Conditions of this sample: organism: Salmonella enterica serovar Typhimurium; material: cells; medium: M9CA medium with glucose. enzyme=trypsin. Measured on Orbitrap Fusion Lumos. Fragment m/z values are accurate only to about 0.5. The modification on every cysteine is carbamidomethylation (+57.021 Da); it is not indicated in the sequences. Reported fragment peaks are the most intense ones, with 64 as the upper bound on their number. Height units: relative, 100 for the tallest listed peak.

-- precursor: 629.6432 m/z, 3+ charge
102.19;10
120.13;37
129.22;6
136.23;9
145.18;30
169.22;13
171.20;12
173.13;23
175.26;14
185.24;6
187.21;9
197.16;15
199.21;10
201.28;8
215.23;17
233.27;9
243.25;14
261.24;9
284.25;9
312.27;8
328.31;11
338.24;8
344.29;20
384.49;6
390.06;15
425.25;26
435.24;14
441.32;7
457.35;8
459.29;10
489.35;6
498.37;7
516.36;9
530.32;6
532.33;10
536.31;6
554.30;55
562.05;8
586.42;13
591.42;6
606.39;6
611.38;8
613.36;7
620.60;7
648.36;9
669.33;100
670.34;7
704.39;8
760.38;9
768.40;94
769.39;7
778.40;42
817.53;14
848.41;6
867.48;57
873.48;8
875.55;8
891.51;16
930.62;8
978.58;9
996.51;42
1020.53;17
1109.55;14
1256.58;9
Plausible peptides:
1) TAFDPVFLEVVDESYR - confident
Molecular formula: C87H127N19O28 | Theoretical neutral mass: 1885.9098 Da | Matched intensity: 64% | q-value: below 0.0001 | Residues whose order the peaks leave open: T1-A2, F3-D4
Identified fragments: y(1) 175.26; y(2) 338.24; y(3) 425.25; y(4) 554.30; y(5) 669.33; y(6) 768.40; y(7) 867.48; y(8) 996.51; y(9) 1109.55; y(10) 1256.58; b(2) 173.13; b(4) 435.24; b(5) 532.33; b(7) 778.40; b(8) 891.51; b(9) 1020.53; y(4)-H2O 536.31; b(6)-H2O 613.36; b(7)-H2O 760.38; b(8)-H2O 873.48; a(2) 145.18; Imm-F 120.13; Imm-Y 136.23; y(5) iso1 670.34; y(6) iso1 769.39